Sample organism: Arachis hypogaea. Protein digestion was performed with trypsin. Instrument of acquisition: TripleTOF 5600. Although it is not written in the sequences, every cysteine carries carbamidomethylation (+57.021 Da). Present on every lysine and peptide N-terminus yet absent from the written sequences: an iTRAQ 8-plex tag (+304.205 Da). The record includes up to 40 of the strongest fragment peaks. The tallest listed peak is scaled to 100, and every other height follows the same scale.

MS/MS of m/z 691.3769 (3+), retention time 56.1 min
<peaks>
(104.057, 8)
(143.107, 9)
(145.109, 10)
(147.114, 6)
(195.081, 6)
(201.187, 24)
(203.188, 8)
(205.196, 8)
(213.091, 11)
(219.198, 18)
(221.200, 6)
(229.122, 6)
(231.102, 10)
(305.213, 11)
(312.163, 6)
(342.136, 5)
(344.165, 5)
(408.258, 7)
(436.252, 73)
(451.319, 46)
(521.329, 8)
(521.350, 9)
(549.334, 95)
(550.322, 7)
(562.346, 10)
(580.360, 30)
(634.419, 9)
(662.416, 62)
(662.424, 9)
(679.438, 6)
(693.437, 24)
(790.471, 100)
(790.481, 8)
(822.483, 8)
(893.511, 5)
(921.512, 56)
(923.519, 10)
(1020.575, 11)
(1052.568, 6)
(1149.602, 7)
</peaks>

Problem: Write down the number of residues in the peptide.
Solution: Residue count: 12.

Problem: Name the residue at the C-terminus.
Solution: K, that is, lysine.

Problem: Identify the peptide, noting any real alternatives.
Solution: MLIQMVETELEK
Estimated confidence: 99%

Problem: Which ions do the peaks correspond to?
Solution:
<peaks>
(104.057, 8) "n/a"
(143.107, 9) "n/a"
(145.109, 10) "n/a"
(147.114, 6) "n/a"
(195.081, 6) "n/a"
(201.187, 24) "n/a"
(203.188, 8) "n/a"
(205.196, 8) "n/a"
(213.091, 11) "n/a"
(219.198, 18) "n/a"
(221.200, 6) "n/a"
(229.122, 6) "n/a"
(231.102, 10) "n/a"
(305.213, 11) "tag ion"
(312.163, 6) "n/a"
(342.136, 5) "n/a"
(344.165, 5) "n/a"
(408.258, 7) "a1"
(436.252, 73) "b1"
(451.319, 46) "y1"
(521.329, 8) "n/a"
(521.350, 9) "a2"
(549.334, 95) "b2"
(550.322, 7) "n/a"
(562.346, 10) "y2-H2O"
(580.360, 30) "y2"
(634.419, 9) "a3"
(662.416, 62) "n/a"
(662.424, 9) "b3"
(679.438, 6) "n/a"
(693.437, 24) "y3"
(790.471, 100) "n/a"
(790.481, 8) "b4"
(822.483, 8) "y4"
(893.511, 5) "n/a"
(921.512, 56) "b5"
(923.519, 10) "y5"
(1020.575, 11) "b6"
(1052.568, 6) "y6"
(1149.602, 7) "n/a"
</peaks>

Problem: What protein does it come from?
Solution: Phosphofructokinase domain-containing protein (Ahy_B01g056073, A0A445AXV1), residues 309 to 320; the same sequence is also encoded elsewhere (other genes: 1).

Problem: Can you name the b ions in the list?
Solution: b1, b2, b3, b4, b5 and b6.

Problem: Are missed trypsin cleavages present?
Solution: No, none.

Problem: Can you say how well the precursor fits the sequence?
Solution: Compared with the calculated m/z (691.3912), the error amounts to -20.7 ppm.